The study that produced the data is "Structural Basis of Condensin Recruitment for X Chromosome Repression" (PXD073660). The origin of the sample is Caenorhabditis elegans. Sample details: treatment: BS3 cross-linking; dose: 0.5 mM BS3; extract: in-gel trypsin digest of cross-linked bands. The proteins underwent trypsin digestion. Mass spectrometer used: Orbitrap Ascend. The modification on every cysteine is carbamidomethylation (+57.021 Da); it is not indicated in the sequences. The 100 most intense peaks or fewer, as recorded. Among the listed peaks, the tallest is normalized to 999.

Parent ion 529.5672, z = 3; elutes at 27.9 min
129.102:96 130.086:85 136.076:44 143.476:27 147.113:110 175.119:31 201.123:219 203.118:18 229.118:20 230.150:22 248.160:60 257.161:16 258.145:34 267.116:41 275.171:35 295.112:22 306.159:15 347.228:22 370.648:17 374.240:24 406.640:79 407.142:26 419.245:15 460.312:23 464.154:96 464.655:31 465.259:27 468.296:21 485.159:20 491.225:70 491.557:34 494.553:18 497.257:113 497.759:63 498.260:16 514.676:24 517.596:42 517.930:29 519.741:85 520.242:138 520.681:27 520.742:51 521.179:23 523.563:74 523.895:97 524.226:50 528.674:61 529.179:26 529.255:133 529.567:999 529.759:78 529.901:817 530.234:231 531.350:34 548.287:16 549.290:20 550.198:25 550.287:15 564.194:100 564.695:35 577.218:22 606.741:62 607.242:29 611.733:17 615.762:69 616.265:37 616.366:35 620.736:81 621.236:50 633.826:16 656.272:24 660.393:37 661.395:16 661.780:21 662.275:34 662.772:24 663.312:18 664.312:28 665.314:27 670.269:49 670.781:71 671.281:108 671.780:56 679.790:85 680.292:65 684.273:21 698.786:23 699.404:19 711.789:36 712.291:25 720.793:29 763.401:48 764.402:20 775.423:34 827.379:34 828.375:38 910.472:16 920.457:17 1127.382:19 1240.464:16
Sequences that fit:
1) DIQSQSDDEALVTK with a calcium ion in place of two protons (+37.947 Da) (unlocalised) (highly likely)
Taxon: Caenorhabditis elegans
Precursor neutral mass: 1585.680 Da
Peak labels: parent+++ 529.57; parent+++ isotope 529.90; parent+++ 2nd isotope 530.23; a2+ 201.12; y1+ 147.11; y12-NH3++ 671.28; parent-NH3+++ 523.90; y1-H2O+ 129.10; y12++ 679.79; y1-NH3+ 130.09; parent-H2O+++ 523.56; y12-H2O++ 670.78; y13+++ 491.23; y11++ 615.76; y12++ isotope 680.29; y2+ 248.16; y12-NH3++ isotope 671.78; parent-NH3+++ isotope 524.23; y6+ 660.39; y11++ isotope 616.27; y13+++ isotope 491.56; y7+ 775.42; y5+ 531.35; y4+ 460.31; y2-H2O+ 230.15; y3+ 347.23; b2+ 229.12; b10+ 1127.38; b11+ 1240.46; y6+ isotope 661.40